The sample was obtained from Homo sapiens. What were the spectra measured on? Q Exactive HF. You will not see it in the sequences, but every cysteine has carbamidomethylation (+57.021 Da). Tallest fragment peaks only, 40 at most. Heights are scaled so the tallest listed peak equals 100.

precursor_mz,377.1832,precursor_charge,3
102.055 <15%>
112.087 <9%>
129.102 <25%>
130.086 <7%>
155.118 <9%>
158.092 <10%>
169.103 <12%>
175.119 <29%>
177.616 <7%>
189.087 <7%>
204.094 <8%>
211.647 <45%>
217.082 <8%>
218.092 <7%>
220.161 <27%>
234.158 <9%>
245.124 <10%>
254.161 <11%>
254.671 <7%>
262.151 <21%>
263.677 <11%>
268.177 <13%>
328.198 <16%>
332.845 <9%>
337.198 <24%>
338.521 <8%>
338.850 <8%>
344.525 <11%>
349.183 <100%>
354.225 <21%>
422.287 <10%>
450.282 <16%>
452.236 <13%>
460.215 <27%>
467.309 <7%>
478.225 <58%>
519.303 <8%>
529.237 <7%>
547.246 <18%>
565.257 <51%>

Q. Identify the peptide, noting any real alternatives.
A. {"KRS(ph)ISESSR": "98%"}

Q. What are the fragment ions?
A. y1+ 175.119, y2+ 262.151, y3+ 349.183, y4+ 478.225, y5+ 565.257, y1-NH3+ 158.092, y2-NH3+ 245.124, y4-H2O+ 460.215, y5-H2O+ 547.246, y8-H3PO4++ 452.236, b2-NH3+ 268.177, b3-H3PO4+ 354.225, b3-H3PO4++ 177.616, b3-NH3++ 218.092, b4-H3PO4+ 467.309, b4-H3PO4++ 234.158, prec-H3PO4+++ 344.525, internal-SE-CO 189.087, internal-SE 217.082, imm(E) 102.055, imm(R-NH3) 112.087

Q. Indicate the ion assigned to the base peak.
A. m/z 349.183 = y3+; the last 3 residues (SSR), charge 1+.

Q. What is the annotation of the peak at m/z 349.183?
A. The peak at m/z 349.183 comes from y3+, that is, the last 3 residues (SSR), charge 1+.

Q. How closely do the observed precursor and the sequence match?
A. The error is -1.0 ppm relative to the theoretical m/z of 377.1836.